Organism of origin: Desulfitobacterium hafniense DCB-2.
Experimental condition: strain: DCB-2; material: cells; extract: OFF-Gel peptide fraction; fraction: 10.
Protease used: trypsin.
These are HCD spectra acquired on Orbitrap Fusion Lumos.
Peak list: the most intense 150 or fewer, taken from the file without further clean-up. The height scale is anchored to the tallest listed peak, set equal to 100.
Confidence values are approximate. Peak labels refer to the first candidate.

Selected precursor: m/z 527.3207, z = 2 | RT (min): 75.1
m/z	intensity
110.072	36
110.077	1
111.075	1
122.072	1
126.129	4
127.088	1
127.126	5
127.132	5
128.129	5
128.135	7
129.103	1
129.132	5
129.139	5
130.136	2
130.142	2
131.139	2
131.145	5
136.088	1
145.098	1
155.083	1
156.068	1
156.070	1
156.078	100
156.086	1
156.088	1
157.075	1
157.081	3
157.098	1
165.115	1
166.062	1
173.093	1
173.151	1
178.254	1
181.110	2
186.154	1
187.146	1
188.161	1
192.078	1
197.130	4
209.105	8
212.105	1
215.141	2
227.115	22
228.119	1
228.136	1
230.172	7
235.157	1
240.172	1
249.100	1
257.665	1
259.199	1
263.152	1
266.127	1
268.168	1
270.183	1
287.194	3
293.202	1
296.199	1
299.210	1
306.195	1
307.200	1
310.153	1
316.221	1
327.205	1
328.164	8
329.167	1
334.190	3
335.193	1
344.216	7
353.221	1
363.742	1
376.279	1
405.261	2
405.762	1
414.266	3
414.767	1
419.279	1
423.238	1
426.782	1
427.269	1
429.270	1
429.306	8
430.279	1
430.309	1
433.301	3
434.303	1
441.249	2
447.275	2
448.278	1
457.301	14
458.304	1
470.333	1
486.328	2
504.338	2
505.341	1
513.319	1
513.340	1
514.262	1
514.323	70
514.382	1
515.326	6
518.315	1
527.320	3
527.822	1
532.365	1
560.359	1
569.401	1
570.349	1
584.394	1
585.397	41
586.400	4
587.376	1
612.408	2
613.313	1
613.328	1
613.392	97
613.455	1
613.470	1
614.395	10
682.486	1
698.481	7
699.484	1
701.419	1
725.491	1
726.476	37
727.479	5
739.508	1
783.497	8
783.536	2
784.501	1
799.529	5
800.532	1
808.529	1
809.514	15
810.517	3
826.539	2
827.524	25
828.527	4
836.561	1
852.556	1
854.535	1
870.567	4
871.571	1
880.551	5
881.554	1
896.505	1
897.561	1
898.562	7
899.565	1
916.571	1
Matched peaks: 156.078 [y1], 227.115 [y2], 328.164 [y3], 441.249 [y4], 287.194 [b1], 344.216 [b2], 457.301 [b3], 514.323 [b4], 613.392 [b5], 726.476 [b6], 827.524 [b7], 898.562 [b8], 209.105 [y2-H2O], 310.153 [y3-H2O], 423.238 [y4-H2O], 809.514 [b7-H2O], 880.551 [b8-H2O], 259.199 [a1], 316.221 [a2], 429.306 [a3], 486.328 [a4], 585.397 [a5], 698.481 [a6], 799.529 [a7], 870.567 [a8], 518.315 [prec-H2O++], 527.320 [prec++], 129.103 [int. GV-CO], 145.098 [int. TA-CO], 155.083 [int. TA-H2O], 157.098 [int. GV], 173.093 [int. TA], 187.146 [int. IT-CO], 197.130 [int. IT-H2O], 215.141 [int. IT], 228.136 [int. GLG], 270.183 [int. LGV], 327.205 [int. GLGV], 110.072 [imm(H)], 230.172 [intact tag], 126.129 [reporter], 127.126 [reporter], 127.132 [reporter], 128.129 [reporter], 128.135 [reporter], 129.132 [reporter], 129.139 [reporter], 130.136 [reporter], 130.142 [reporter], 131.139 [reporter], 131.145 [reporter], 111.075 [imm(H) isotope], 228.119 [y2 isotope], 329.167 [y3 isotope], 430.309 [a3 isotope], 458.304 [b3 isotope], 515.326 [b4 isotope], 527.822 [prec++ isotope], 586.400 [a5 isotope], 614.395 [b5 isotope], 699.484 [a6 isotope], 727.479 [b6 isotope], 800.532 [a7 isotope], 810.517 [b7-H2O isotope], 828.527 [b7 isotope], 871.571 [a8 isotope], 881.554 [b8-H2O isotope], 899.565 [b8 isotope]
Candidate: [TMT6plex]-GGLGVITAH (very high)
Mods: a TMT 6/10/11-plex tag on the N-terminus; Elemental formula: C44[13C]4H81N12[15N]O13; Precursor mass error: +8.3 ppm; Bonds covered: 8 of 8; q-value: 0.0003; Protein: GHMP kinase (Dhaf_1308, B8G246); Protein positions: 253-261; Observed mass: 1052.627 Da; Termini: one end was not made by the enzyme